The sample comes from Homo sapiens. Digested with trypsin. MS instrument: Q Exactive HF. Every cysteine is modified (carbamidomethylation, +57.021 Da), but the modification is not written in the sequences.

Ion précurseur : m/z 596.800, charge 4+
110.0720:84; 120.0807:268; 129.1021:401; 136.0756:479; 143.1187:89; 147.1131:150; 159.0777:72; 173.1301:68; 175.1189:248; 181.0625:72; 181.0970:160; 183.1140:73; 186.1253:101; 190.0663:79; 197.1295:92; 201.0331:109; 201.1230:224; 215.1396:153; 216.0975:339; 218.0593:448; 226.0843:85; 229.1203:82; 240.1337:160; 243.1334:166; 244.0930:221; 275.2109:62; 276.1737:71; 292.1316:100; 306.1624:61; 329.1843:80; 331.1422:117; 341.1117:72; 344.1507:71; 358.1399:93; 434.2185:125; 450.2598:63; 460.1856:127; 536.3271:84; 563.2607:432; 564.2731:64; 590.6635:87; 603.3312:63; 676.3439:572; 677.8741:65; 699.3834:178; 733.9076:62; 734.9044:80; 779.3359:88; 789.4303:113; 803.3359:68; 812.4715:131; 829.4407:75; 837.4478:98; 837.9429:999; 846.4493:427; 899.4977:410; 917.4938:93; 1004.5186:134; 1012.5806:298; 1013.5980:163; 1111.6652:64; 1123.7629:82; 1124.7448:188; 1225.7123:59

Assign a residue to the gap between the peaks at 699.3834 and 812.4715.
The match is leucine or isoleucine (L/I): gap 113.0881, residue mass 113.0841.

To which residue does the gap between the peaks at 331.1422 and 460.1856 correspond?
Difference 129.0434, in line with glutamate (E) (residue mass 129.0426).

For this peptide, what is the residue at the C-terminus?
K, lysine.

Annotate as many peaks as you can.
147.11	y1 +K
275.21	y2 +K
536.33	y4 +NF
699.38	y5 +Y
812.47	y6 +L
899.50	y7 +S
450.26	y7^2
1012.58	y8 +L
1111.67	y9 +V
1225.71	y10 +N
677.87	y11^2 +E
734.90	y12^2 +N
218.06	b2 +GC
331.14	b3 +I
460.19	b4 +E
803.34	b7 +LDD
129.10	y1-H2O
190.07	a2
358.14	internal-NEN
120.08	immonium F
136.08	immonium Y

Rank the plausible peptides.
1. GCIELDDLNENVLSLYNFKK (99%)